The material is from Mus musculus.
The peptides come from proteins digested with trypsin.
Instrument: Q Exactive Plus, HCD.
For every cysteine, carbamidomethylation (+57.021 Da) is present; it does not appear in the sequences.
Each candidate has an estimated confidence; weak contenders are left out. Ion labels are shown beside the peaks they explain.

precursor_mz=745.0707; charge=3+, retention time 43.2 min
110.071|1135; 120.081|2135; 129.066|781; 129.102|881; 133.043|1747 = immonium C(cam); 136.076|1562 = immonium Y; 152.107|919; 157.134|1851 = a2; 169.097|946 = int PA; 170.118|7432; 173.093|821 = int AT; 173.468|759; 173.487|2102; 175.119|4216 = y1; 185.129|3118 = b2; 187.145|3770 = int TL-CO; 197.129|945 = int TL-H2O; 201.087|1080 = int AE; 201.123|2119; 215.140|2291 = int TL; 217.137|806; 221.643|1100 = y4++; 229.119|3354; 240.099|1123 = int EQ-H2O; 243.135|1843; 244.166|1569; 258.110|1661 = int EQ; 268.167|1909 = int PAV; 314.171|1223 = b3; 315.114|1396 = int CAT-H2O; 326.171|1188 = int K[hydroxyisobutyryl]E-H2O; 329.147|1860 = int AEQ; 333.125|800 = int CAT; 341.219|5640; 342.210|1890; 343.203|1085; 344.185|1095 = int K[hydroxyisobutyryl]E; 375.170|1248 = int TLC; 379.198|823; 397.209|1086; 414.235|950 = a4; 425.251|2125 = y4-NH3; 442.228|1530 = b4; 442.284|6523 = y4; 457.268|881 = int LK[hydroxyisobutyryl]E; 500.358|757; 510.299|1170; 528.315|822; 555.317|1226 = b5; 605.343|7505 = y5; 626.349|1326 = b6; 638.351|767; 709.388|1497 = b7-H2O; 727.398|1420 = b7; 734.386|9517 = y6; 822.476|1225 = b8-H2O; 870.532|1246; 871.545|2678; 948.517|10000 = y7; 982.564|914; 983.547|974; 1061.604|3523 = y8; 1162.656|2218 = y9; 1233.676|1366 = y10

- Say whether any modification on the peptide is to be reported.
  Yes, it bears hydroxyisobutyrylation on K13.

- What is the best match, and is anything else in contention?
  LAEQIATLCATLK[hydroxyisobutyryl]EYPAVR (90%)

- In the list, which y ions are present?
  y1, y4, y5, y6, y7, y8, y9 and y10.

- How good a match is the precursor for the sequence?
  The calculated m/z is 745.0681, so the error is +3.5 ppm.